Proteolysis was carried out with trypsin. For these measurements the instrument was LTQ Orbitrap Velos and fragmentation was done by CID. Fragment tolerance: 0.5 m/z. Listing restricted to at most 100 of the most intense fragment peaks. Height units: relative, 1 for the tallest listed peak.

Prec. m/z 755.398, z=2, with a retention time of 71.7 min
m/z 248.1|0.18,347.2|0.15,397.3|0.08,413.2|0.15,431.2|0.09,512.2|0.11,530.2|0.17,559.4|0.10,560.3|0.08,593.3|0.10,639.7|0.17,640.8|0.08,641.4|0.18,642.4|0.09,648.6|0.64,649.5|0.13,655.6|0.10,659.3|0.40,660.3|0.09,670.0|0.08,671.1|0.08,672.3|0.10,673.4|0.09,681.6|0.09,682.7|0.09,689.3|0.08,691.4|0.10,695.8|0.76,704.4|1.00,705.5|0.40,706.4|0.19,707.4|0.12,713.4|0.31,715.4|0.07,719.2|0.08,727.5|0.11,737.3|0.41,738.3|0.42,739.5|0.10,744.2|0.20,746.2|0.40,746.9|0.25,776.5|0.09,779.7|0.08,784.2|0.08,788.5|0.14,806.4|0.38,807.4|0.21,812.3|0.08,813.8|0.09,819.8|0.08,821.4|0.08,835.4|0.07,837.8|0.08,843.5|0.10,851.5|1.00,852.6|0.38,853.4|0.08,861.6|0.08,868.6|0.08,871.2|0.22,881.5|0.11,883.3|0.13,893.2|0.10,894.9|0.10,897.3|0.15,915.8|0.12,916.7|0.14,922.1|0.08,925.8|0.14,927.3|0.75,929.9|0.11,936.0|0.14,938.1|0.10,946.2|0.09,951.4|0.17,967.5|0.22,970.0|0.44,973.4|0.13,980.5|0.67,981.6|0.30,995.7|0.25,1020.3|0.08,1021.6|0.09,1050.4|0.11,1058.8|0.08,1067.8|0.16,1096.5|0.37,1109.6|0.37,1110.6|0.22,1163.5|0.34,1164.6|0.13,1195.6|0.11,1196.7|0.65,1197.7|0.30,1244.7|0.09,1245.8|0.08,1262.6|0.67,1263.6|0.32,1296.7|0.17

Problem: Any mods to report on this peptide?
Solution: No, nothing to report.

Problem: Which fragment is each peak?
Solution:
248.1  y2
347.2  y3
512.2  b5-18
530.2  b5
641.4  b6-18
642.4  b6-18 13C
648.6  y11^2
659.3  b6
660.3  b6 13C
704.4  y6
705.5  y6 13C
746.2  prec-18^2
806.4  b7
807.4  b7 13C
851.5  y7
852.6  y7 13C
980.5  y8
981.6  y8 13C
1050.4  b9
1109.6  y9
1110.6  y9 13C
1163.5  b10
1164.6  b10 13C
1196.7  y10
1197.7  y10 13C
1244.7  b11-18
1245.8  b11-18 13C
1262.6  b11
1263.6  b11 13C

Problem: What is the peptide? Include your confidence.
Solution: VDVSEEFPFLVTK
Match confidence: 0.99

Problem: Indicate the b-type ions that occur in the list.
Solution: b5, b6, b7, b9, b10 and b11.

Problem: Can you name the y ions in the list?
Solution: y2, y3, y6, y7, y8, y9, y10 and y11.

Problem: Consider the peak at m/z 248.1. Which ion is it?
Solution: The ion observed at m/z 248.1 is y2. It represents the last 2 residues (TK), charge 1+.